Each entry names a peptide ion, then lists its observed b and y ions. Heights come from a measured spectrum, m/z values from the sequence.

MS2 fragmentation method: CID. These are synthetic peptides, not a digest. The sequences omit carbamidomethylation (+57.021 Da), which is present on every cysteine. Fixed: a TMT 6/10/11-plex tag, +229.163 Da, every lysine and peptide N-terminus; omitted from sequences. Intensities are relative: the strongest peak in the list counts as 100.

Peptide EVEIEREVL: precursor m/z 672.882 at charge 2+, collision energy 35
231.170 3 y(2) / 359.213 28 b(1) / 360.213 3 y(3)
379.724 2 y(6)(2+) / 444.245 5 y(7)(2+) / 458.281 16 b(2)
493.779 50 y(8)(2+) / 516.314 34 y(4) / 557.801 77 b(7)(2+)
587.324 100 b(3) / 607.335 79 b(8)(2+) / 645.357 16 y(5)
700.408 35 b(4) / 758.441 48 y(6) / 829.450 51 b(5)
887.483 19 y(7) / 985.552 1 b(6) / 986.552 35 y(8)
1114.594 4 b(7)

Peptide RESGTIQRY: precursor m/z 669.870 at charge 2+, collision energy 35
338.182 5 y(2) / 369.201 3 y(6)(2+) / 380.711 6 b(5)(2+)
386.271 21 b(1) / 437.253 5 b(6)(2+) / 466.241 6 y(3)
477.238 3 y(8)(2+) / 501.283 15 b(7)(2+) / 515.314 24 b(2)
579.325 100 y(4) / 602.346 8 b(3) / 659.367 3 b(4)
680.373 3 y(5) / 737.394 8 y(6) / 760.415 2 b(5)
824.426 26 y(7) / 873.499 5 b(6) / 953.469 32 y(8)
1001.558 14 b(7)

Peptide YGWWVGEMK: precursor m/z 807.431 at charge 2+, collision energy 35
376.276 27 y(1) / 393.234 16 b(1) / 450.255 22 b(2)
489.768 4 y(6)(2+) / 507.316 38 y(2) / 582.807 4 y(7)(2+)
611.318 2 y(8)(2+) / 636.334 53 b(3) / 693.380 100 y(4)
792.449 78 y(5) / 822.414 39 b(4) / 921.482 47 b(5)
978.503 64 b(6) / 1107.546 28 b(7) / 1164.607 16 y(7)
1221.629 33 y(8) / 1238.587 14 b(8)

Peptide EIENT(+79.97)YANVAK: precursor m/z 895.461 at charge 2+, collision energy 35
359.213 35 b(1) / 376.276 100 y(1) / 447.313 74 y(2)
447.766 11 y(6)(2+) / 472.297 45 b(2) / 538.273 1 y(7)(2+)
546.381 36 y(3) / 595.294 3 y(8)(2+) / 601.339 97 b(3)
659.816 9 y(9)(2+) / 660.424 74 y(4) / 715.382 38 b(4)
716.358 19 y(10)(2+) / 731.461 93 y(5) / 1059.460 3 b(6)
1075.539 15 y(7) / 1130.497 27 b(7) / 1189.582 31 y(8)
1244.540 23 b(8) / 1318.624 22 y(9) / 1343.608 37 b(9)
1414.645 25 b(10) / 1431.708 20 y(10)

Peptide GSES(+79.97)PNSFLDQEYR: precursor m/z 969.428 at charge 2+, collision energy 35
287.192 2 b(1) / 338.182 19 y(2) / 374.224 9 b(2)
467.225 4 y(3) / 485.735 7 y(7)(2+) / 503.266 18 b(3)
529.251 4 y(8)(2+) / 586.273 4 y(9)(2+) / 595.283 50 y(4)
634.799 25 y(10)(2+) / 670.265 11 b(4) / 710.310 19 y(5)
718.298 7 y(11)(2+) / 767.317 7 b(5) / 782.819 24 y(12)(2+)
823.394 29 y(6) / 826.335 13 y(13)(2+) / 881.360 23 b(6)
1057.495 15 y(8) / 1115.461 9 b(8) / 1171.538 4 y(9)
1228.545 14 b(9) / 1268.591 100 y(10) / 1343.572 27 b(10)
1435.589 7 y(11) / 1471.630 2 b(11) / 1564.632 4 y(12)
1600.673 5 b(12) / 1651.664 1 y(13) / 1763.736 6 b(13)

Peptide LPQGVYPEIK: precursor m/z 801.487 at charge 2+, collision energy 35
343.254 31 b(1) / 376.276 11 y(1) / 440.307 1 b(2)
489.360 16 y(2) / 517.808 4 y(7)(2+) / 568.366 4 b(3)
618.402 3 y(3) / 625.387 7 b(4) / 630.363 24 y(9)(2+)
715.455 66 y(4) / 724.456 23 b(5) / 878.518 41 y(5)
887.519 24 b(6) / 977.587 4 y(6) / 1034.608 17 y(7)
1113.614 13 b(8) / 1226.698 8 b(9) / 1259.720 100 y(9)

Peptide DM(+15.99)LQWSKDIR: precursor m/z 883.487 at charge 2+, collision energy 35
288.203 67 y(2) / 345.197 7 b(1) / 492.233 2 b(2)
581.333 1 y(7)(2+) / 605.317 1 b(3) / 637.875 2 y(8)(2+)
711.392 47 y(9)(2+) / 733.375 7 b(4) / 739.889 3 b(8)(2+)
760.488 4 y(4) / 796.431 5 b(9)(2+) / 847.520 13 y(5)
919.455 5 b(5) / 1006.487 2 b(6) / 1033.599 7 y(6)
1161.658 4 y(7) / 1274.742 4 y(8) / 1363.744 2 b(7)
1421.777 6 y(9) / 1478.771 100 b(8) / 1591.855 7 b(9)

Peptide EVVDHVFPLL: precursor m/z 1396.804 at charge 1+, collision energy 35
458.281 5 b(2) / 489.307 1 y(4) / 557.350 7 b(3)
672.377 64 b(4) / 725.434 5 y(6) / 809.435 54 b(5)
840.461 2 y(7) / 908.504 76 b(6) / 939.530 1 y(8)
1038.598 3 y(9) / 1055.572 100 b(7) / 1152.625 3 b(8)
1265.709 22 b(9)

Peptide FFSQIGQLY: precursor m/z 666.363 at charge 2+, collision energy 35
295.165 52 y(2) / 480.245 24 y(4) / 524.307 19 b(2)
593.329 29 y(5) / 611.339 5 b(3) / 721.388 5 y(6)
739.398 48 b(4) / 808.420 5 y(7) / 852.482 62 b(5)
909.503 14 b(6) / 1037.562 100 b(7)

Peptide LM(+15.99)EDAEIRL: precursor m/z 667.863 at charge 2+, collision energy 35
288.203 10 y(2) / 301.187 3 y(5)(2+) / 343.254 9 b(1)
358.701 2 y(6)(2+) / 401.287 58 y(3) / 423.222 2 y(7)(2+)
490.290 2 b(2) / 496.740 3 y(8)(2+) / 530.330 4 y(4)
601.367 78 y(5) / 602.316 100 b(8)(2+) / 619.332 12 b(3)
716.394 20 y(6) / 734.359 37 b(4) / 805.396 3 b(5)
845.436 3 y(7) / 934.439 54 b(6) / 992.472 3 y(8)
1047.523 4 b(7)

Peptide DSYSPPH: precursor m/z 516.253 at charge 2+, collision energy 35
156.077 7 y(1) / 219.111 1 y(4)(2+) / 253.130 18 y(2)
344.158 8 y(6)(2+) / 345.197 22 b(1) / 350.182 53 y(3)
432.229 6 b(2) / 437.214 23 y(4) / 595.292 12 b(3)
600.278 1 y(5) / 682.325 100 b(4) / 687.310 10 y(6)
779.377 9 b(5) / 876.430 8 b(6)

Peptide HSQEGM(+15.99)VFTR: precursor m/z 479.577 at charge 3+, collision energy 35
175.119 7 y(1) / 184.118 2 b(1)(2+) / 227.634 11 b(2)(2+)
261.655 4 y(4)(2+) / 276.167 10 y(2) / 291.664 24 b(3)(2+)
335.173 3 y(5)(2+) / 356.185 37 b(4)(2+) / 363.684 3 y(6)(2+)
367.229 31 b(1) / 384.696 52 b(5)(2+) / 423.235 42 y(3)
428.205 2 y(7)(2+) / 454.261 11 b(2) / 458.213 100 b(6)(2+)
492.234 18 y(8)(2+) / 507.747 11 b(7)(2+) / 522.303 42 y(4)
535.750 8 y(9)(2+) / 581.282 3 b(8)(2+) / 582.320 12 b(3)
631.805 2 b(9)(2+) / 669.339 11 y(5) / 711.362 9 b(4)
726.360 27 y(6) / 768.384 7 b(5) / 855.403 17 y(7)
915.419 1 b(6)